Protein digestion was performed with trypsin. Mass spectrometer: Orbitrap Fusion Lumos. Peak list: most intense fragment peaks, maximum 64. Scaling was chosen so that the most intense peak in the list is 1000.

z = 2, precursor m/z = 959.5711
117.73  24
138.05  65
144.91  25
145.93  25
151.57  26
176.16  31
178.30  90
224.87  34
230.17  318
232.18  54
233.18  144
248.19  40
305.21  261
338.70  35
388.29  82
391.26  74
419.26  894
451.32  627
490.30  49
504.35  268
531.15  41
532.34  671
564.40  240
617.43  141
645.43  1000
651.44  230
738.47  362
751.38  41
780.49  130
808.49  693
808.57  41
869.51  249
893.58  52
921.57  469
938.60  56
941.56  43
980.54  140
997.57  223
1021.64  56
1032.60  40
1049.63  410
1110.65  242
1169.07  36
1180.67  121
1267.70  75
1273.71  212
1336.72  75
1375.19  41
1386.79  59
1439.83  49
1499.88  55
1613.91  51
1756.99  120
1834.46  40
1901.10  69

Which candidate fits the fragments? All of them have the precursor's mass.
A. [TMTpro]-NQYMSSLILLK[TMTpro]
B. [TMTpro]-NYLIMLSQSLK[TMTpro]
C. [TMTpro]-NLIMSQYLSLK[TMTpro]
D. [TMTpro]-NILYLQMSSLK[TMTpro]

D fits best. The matched b and y ions number 4 for A, 8 for B, 10 for C and 18 for D.

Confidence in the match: 99%
Annotation: 451.32 = y1, 564.40 = y2, 651.44 = y3, 738.47 = y4, 869.51 = y5, 997.57 = y6, 1110.65 = y7, 1273.71 = y8, 1386.79 = y9, 1499.88 = y10, 419.26 = b1, 532.34 = b2, 645.43 = b3, 808.49 = b4, 921.57 = b5, 1049.63 = b6, 1180.67 = b7, 1267.70 = b8, 980.54 = y6-NH3, 1032.60 = b6-NH3, 1336.72 = b9-H2O, 391.26 = a1, 504.35 = a2, 617.43 = a3, 780.49 = a4, 893.58 = a5, 1021.64 = a6, 305.21 = tag ion